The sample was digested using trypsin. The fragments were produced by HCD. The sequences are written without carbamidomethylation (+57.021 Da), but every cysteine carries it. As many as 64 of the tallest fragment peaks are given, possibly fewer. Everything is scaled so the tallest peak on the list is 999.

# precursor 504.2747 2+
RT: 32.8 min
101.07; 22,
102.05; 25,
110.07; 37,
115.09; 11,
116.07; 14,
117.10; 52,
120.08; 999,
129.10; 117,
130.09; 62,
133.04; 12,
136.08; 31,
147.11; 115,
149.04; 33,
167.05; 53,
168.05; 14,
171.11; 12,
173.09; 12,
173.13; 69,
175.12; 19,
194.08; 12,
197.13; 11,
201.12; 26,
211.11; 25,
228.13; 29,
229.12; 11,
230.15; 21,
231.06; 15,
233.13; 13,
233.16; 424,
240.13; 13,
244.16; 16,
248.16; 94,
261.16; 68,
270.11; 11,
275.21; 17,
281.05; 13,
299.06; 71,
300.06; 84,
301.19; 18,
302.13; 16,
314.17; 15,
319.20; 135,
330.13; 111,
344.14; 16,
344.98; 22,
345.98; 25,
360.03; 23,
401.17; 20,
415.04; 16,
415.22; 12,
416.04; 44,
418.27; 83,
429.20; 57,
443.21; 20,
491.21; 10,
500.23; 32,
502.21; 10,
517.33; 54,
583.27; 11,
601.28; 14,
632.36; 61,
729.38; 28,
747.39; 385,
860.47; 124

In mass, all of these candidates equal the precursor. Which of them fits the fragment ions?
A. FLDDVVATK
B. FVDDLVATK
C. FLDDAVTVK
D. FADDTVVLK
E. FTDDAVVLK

A: FLDDVVATK.

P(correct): 99%
Assignments: imm(F) = 120.08 | a2 = 233.16 | y7 = 747.39 | y3 = 319.20 | y8 = 860.47 | y1-18 = 129.10 | y1 = 147.11 | int DDV = 330.13 | y2 = 248.16 | y4 = 418.27 | b2 = 261.16 | y1-17 = 130.09 | y6 = 632.36 | int DDVV = 429.20 | y5 = 517.33 | y7-18 = 729.38 | y4-17(2+) = 201.12 | y2-18 = 230.15 | int LDDV = 443.21 | y3-18 = 301.19 | int LDD = 344.14 | int DVV = 314.17 | int DD = 231.06 | int AT = 173.09 | int VA = 171.11 | int LD = 229.12 | b4 = 491.21